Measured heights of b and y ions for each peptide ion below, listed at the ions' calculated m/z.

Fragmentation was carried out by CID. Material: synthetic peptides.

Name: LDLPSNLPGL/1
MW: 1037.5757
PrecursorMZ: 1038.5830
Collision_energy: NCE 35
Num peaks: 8
526.287 1 b(5)+
640.330 18 b(6)+
697.388 37 y(7)+
753.414 100 b(7)+
810.472 16 y(8)+
850.467 4 b(8)+
907.488 10 b(9)+
925.499 2 y(9)+

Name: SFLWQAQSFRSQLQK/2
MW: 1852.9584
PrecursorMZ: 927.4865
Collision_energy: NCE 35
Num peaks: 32
348.192 19 b(3)+
388.255 3 y(3)+
453.761 9 y(7)++
516.314 19 y(4)+
534.271 22 b(4)+
596.825 9 y(10)++
603.346 22 y(5)+
626.317 22 b(10)++
660.855 16 y(11)++
662.330 12 b(5)+
669.833 9 b(11)++
733.367 25 b(6)+
753.894 44 y(12)++
759.447 41 y(6)+
790.404 9 b(13)++
810.436 47 y(13)++
854.434 25 b(14)++
861.425 41 b(7)+
883.970 97 y(14)++
906.516 75 y(7)+
948.457 3 b(8)+
993.548 75 y(8)+
1095.526 6 b(9)+
1121.606 47 y(9)+
1192.643 100 y(10)+
1251.627 41 b(10)+
1320.702 53 y(11)+
1338.659 6 b(11)+
1466.718 28 b(12)+
1506.781 12 y(12)+
1579.802 44 b(13)+
1707.860 25 b(14)+

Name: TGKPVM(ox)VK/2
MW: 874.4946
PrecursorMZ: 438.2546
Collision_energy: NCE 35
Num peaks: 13
147.113 2 y(1)+
246.181 2 y(2)+
287.171 8 b(3)+
359.220 17 y(6)++
384.224 3 b(4)+
387.731 6 y(7)++
393.217 3 y(3)+
483.293 1 b(5)+
492.285 2 y(4)+
589.338 100 y(5)+
630.328 2 b(6)+
717.433 2 y(6)+
729.396 5 b(7)+

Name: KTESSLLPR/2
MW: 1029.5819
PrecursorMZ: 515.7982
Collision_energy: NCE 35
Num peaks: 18
175.119 3 y(1)+
230.150 5 b(2)+
272.172 13 y(2)+
359.193 4 b(3)+
385.256 10 y(3)+
401.227 3 y(7)++
428.742 3 b(8)++
446.225 2 b(4)+
451.751 3 y(8)++
498.340 22 y(4)+
533.257 2 b(5)+
585.372 15 y(5)+
646.341 6 b(6)+
672.404 30 y(6)+
759.425 11 b(7)+
801.446 50 y(7)+
856.477 2 b(8)+
902.494 100 y(8)+

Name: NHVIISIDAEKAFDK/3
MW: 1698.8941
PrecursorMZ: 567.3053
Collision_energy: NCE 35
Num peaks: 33
252.109 22 b(2)+
262.140 2 y(2)+
304.674 3 y(5)++
332.692 3 b(6)++
351.178 16 b(3)+
404.714 17 y(7)++
409.208 3 y(3)+
446.748 5 b(8)++
462.227 11 y(8)++
464.262 7 b(4)+
480.245 10 y(4)+
482.267 1 b(9)++
518.769 5 y(9)++
546.788 2 b(10)++
577.346 5 b(5)+
608.340 7 y(5)+
610.835 1 b(11)++
618.827 16 y(11)++
646.354 9 b(12)++
664.378 6 b(6)+
675.369 52 y(12)++
719.888 3 b(13)++
724.903 100 y(13)++
737.383 7 y(6)+
777.462 21 b(7)+
808.420 7 y(7)+
892.489 5 b(8)+
923.447 14 y(8)+
963.526 2 b(9)+
1036.531 2 y(9)+
1092.568 3 b(10)+
1123.563 6 y(10)+
1236.647 1 y(11)+

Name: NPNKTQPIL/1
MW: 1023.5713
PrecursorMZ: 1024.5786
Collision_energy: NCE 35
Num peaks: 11
326.146 2 b(3)+
454.241 17 b(4)+
470.297 3 y(4)+
555.289 15 b(5)+
571.345 2 y(5)+
683.347 100 b(6)+
699.440 29 y(6)+
780.400 13 b(7)+
813.483 38 y(7)+
893.484 56 b(8)+
910.536 22 y(8)+

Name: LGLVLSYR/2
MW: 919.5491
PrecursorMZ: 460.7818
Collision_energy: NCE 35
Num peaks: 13
171.113 5 b(2)+
175.119 2 y(1)+
284.197 28 b(3)+
338.182 12 y(2)+
375.729 12 y(6)++
383.265 40 b(4)+
425.214 43 y(3)+
496.349 20 b(5)+
538.298 100 y(4)+
583.381 3 b(6)+
637.367 43 y(5)+
750.451 11 y(6)+
807.472 8 y(7)+

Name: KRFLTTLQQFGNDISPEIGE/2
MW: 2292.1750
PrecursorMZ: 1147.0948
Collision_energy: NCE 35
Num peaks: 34
447.209 1 y(4)+
544.261 56 y(5)+
545.356 14 b(4)+
631.293 20 y(6)+
632.364 4 b(10)++
646.404 3 b(5)+
717.896 1 b(12)++
744.377 8 y(7)+
747.451 2 b(6)+
775.410 6 b(13)++
831.952 5 b(14)++
859.404 3 y(8)+
860.535 26 b(7)+
875.468 14 b(15)++
923.994 6 b(16)++
973.447 6 y(9)+
988.594 90 b(8)+
1030.469 10 y(10)+
1045.057 100 b(18)++
1073.568 30 b(19)++
1083.047 13 y(19)++
1116.652 33 b(9)+
1177.537 7 y(11)+
1263.721 35 b(10)+
1305.596 7 y(12)+
1320.742 7 b(11)+
1433.654 8 y(13)+
1434.785 14 b(12)+
1546.738 3 y(14)+
1549.812 61 b(13)+
1647.786 2 y(15)+
1662.896 51 b(14)+
1748.834 2 y(16)+
1749.928 43 b(15)+

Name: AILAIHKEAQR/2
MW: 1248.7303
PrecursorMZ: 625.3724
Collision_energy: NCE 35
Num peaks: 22
185.128 5 b(2)+
298.213 20 b(3)+
303.178 2 y(2)+
369.250 33 b(4)+
374.215 21 y(3)+
384.709 18 y(6)++
441.251 13 y(7)++
476.770 26 y(8)++
482.334 7 b(5)+
503.257 36 y(4)+
533.312 77 y(9)++
589.854 5 y(10)++
619.393 7 b(6)+
631.352 29 y(5)+
747.488 14 b(7)+
768.411 100 y(6)+
876.530 9 b(8)+
881.495 34 y(7)+
947.567 3 b(9)+
952.532 20 y(8)+
1065.616 10 y(9)+
1075.626 7 b(10)+

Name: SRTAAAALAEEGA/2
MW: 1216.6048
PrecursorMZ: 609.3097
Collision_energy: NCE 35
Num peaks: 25
244.140 1 b(2)+
276.119 13 y(3)+
345.188 2 b(3)+
371.714 2 b(8)++
405.162 14 y(4)+
407.233 7 b(9)++
416.225 8 b(4)+
471.754 25 b(10)++
476.199 46 y(5)+
487.262 16 b(5)+
536.275 58 b(11)++
558.299 27 b(6)+
564.786 58 b(12)++
565.794 27 y(12)++
589.283 27 y(6)+
629.337 46 b(7)+
660.320 18 y(7)+
731.357 11 y(8)+
742.421 100 b(8)+
802.394 6 y(9)+
813.458 70 b(9)+
873.431 2 y(10)+
942.500 54 b(10)+
974.479 3 y(11)+
1071.543 12 b(11)+

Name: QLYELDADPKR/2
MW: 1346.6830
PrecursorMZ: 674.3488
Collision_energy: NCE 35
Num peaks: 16
400.267 100 y(3)+
405.213 8 b(3)+
472.246 4 y(8)++
515.294 12 y(4)+
534.256 4 b(4)+
553.777 15 y(9)++
586.331 31 y(5)+
587.293 8 b(10)++
610.320 8 y(10)++
647.340 8 b(5)+
701.358 35 y(6)+
762.367 12 b(6)+
814.442 31 y(7)+
943.484 19 y(8)+
948.431 27 b(8)+
1106.548 31 y(9)+

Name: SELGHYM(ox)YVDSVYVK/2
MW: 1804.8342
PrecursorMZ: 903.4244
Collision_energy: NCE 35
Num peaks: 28
409.245 21 y(3)+
508.313 7 y(4)+
524.246 24 b(5)+
595.345 55 y(5)+
606.255 3 b(10)++
641.805 10 y(10)++
649.772 14 b(11)++
687.310 31 b(6)+
699.306 10 b(12)++
710.372 72 y(6)+
738.845 52 y(12)++
780.837 14 b(13)++
795.387 100 y(13)++
809.440 17 y(7)+
830.372 3 b(14)++
834.345 14 b(7)+
972.504 28 y(8)+
997.408 14 b(8)+
1096.477 21 b(9)+
1119.539 34 y(9)+
1211.504 45 b(10)+
1282.602 52 y(10)+
1298.536 7 b(11)+
1397.604 21 b(12)+
1419.661 3 y(11)+
1476.683 7 y(12)+
1560.667 21 b(13)+
1659.736 10 b(14)+

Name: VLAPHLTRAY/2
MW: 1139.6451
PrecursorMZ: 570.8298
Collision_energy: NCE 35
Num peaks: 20
182.081 3 y(1)+
213.160 14 b(2)+
253.118 1 y(2)+
284.197 8 b(3)+
381.250 68 b(4)+
409.219 4 y(3)+
429.235 100 y(7)++
444.774 10 b(8)++
464.754 56 y(8)++
480.293 29 b(9)++
510.267 16 y(4)+
518.309 5 b(5)+
521.296 10 y(9)++
623.351 21 y(5)+
631.393 6 b(6)+
732.440 3 b(7)+
760.410 14 y(6)+
857.463 45 y(7)+
928.500 15 y(8)+
959.578 5 b(9)+

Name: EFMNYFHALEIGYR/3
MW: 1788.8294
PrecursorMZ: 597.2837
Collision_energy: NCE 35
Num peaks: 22
175.119 1 y(1)+
254.648 8 y(4)++
277.118 3 b(2)+
319.169 3 y(5)++
338.182 12 y(2)+
375.711 1 y(6)++
395.204 77 y(3)+
479.759 26 y(8)++
508.288 47 y(4)+
553.293 100 y(9)++
577.260 5 b(9)++
634.825 69 y(10)++
637.330 56 y(5)+
641.782 3 b(10)++
685.265 2 b(5)+
691.846 88 y(11)++
698.324 7 b(11)++
726.834 2 b(12)++
750.414 3 y(6)+
757.366 50 y(12)++
821.452 3 y(7)+
830.901 1 y(13)++